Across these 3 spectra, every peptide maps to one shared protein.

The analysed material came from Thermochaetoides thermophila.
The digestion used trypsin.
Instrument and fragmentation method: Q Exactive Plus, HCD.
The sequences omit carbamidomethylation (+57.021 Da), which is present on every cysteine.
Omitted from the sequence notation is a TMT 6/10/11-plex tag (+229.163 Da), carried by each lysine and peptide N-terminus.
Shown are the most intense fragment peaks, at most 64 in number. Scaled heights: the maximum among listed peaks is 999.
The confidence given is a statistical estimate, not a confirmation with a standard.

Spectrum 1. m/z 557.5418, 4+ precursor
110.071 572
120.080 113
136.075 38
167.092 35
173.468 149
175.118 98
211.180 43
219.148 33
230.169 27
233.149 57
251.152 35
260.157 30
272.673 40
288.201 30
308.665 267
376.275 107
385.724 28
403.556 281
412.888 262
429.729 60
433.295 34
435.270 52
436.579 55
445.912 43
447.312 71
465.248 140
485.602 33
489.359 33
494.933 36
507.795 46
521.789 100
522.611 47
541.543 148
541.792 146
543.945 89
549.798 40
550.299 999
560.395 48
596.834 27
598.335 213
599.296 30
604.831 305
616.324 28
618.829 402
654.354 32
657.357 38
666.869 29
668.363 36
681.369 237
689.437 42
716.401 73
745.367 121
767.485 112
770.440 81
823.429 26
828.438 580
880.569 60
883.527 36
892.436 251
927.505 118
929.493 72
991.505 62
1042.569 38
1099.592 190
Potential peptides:
1. RDDLEALGHVFM[Oxidation]YFLR (0.99)
Fragment ions: 175.12 y1, 288.20 y2, 435.27 y3, 598.34 y4, 745.37 y5, 892.44 y6, 991.51 y7, 251.15 b2++, 616.32 b3, 308.67 b3++, 429.73 b5++, 929.49 b6, 465.25 b6++, 1042.57 b7, 521.79 b7++, 1099.59 b8, 550.30 b8++, 618.83 b9++, 412.89 b9+++, 668.36 b10++, 445.91 b10+++, 494.93 b11+++, 543.95 b12+++, 681.37 y5-CH4SO, 828.44 y6-CH4SO, 927.51 y7-CH4SO, 599.30 b3-NH3, 541.54 precursor-CH4SO++++, 110.07 immonium H, 120.08 immonium F, 136.08 immonium Y, 230.17 cleaved tag, 541.79 precursor-CH4SO++++ isotope

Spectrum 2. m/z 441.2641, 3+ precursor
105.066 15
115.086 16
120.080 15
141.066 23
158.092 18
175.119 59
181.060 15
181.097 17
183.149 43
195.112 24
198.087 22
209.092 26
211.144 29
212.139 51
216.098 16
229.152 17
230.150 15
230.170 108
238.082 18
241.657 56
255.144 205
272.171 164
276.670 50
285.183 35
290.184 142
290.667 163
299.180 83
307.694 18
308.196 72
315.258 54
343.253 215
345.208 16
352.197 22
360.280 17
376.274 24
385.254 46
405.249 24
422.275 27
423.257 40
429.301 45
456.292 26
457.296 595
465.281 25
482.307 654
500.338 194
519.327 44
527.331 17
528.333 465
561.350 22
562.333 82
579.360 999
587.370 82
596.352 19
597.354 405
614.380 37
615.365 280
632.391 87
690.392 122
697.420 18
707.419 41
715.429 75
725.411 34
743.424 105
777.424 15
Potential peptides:
1. LNASQPPLPR (0.99)
Fragment ions: 175.12 y1, 272.17 y2, 385.25 y3, 482.31 y4, 241.66 y4++, 579.36 y5, 290.18 y5++, 707.42 y6, 343.25 b1, 457.30 b2, 528.33 b3, 615.37 b4, 743.42 b5, 158.09 y1-NH3, 255.14 y2-NH3, 465.28 y4-NH3, 562.33 y5-NH3, 690.39 y6-NH3, 777.42 y7-NH3, 597.35 b4-H2O, 725.41 b5-H2O, 315.26 a1, 429.30 a2, 500.34 a3, 587.37 a4, 715.43 a5, 183.15 int PL-CO, 195.11 int PP, 198.09 int SQ-H2O, 211.14 int PL, 216.10 int SQ, 308.20 int PPL, 405.25 int PPLP, 230.17 cleaved tag

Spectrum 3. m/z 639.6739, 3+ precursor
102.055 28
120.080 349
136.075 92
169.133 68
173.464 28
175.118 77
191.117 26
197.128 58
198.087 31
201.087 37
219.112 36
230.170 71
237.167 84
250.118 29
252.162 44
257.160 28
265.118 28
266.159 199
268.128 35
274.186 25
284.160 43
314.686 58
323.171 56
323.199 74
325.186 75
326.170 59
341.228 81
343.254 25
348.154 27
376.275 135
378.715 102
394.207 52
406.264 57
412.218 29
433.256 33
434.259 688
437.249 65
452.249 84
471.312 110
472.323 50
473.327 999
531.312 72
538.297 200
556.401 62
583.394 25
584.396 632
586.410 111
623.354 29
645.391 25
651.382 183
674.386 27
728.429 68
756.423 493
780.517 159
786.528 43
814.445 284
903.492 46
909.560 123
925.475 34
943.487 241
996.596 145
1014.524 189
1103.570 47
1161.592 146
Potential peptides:
1. GFPPQFAEYLTYVR (0.99)
Fragment ions: 175.12 y1, 274.19 y2, 437.25 y3, 538.30 y4, 651.38 y5, 814.45 y6, 943.49 y7, 1014.52 y8, 1161.59 y9, 434.26 b2, 531.31 b3, 756.42 b5, 903.49 b6, 1103.57 b8, 257.16 y2-NH3, 925.48 y7-H2O, 406.26 a2, 728.43 a5, 191.12 int FA-CO, 201.09 int AE, 219.11 int FA, 265.12 int TY, 323.17 int PPQ, 348.15 int FAE, 102.06 immonium E, 120.08 immonium F, 136.08 immonium Y, 230.17 cleaved tag

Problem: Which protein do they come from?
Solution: non-specific serine/threonine protein kinase (CTHT_0045140, G0S9A6, Chaetomium thermophilum).

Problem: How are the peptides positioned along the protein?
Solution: RDDLEALGHVFMYFLR (185-200), GFPPQFAEYLTYVR (235-248), LNASQPPLPR (336-345).

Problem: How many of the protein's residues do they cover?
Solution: They cover 40 of 444 residues (9%).